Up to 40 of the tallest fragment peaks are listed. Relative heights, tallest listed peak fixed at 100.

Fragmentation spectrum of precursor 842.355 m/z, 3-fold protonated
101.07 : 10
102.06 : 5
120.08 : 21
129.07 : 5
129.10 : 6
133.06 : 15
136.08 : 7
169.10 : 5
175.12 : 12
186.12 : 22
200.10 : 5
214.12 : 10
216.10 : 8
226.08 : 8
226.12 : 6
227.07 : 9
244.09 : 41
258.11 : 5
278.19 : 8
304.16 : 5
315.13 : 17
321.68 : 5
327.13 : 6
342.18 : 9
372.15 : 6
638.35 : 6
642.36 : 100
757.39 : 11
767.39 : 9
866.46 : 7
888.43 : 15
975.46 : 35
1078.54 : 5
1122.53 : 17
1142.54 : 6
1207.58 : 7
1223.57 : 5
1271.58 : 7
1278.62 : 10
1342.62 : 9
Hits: {"DQAENEDGAQENTFSMDPQLER via the M+1 peak": "75%", "DQAEN(+0.98)EDGAQENTFSMDPQLER": "5%"}
Precursor neutral mass: 2524.043 Da (M+1 peak)
Fragment matches, taking the likeliest candidate: y1 at 175.12; y2 at 304.16; y5 at 642.36; y5^2+ at 321.68; y6 at 757.39; y7 at 888.43; y8 at 975.46; y9 at 1122.53; y10 at 1223.57; b2 at 244.09; b3 at 315.13; b2-18 at 226.08; b2-17 at 227.07; a2 at 216.10; internal GA at 129.07; internal QA at 200.10; internal PQ at 226.12; internal QE at 258.11; internal QEN at 372.15; Q immonium at 101.07; E immonium at 102.06; F immonium at 120.08

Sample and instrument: Sample origin: Homo sapiens. SILAC-labelled resting and IL-2-stimulated (5 min) T lymphocytes were mixed, nuclei isolated, proteins digested, phosphopeptides enriched with TiO2 beads and fractionated; LC-MS/MS on a Q Exactive. Conditions of this sample: material: T lymphocyte nuclei; silac mix: resting vs IL-2 stimulated 5 min. The digestion used trypsin. Ions fragmented via HCD.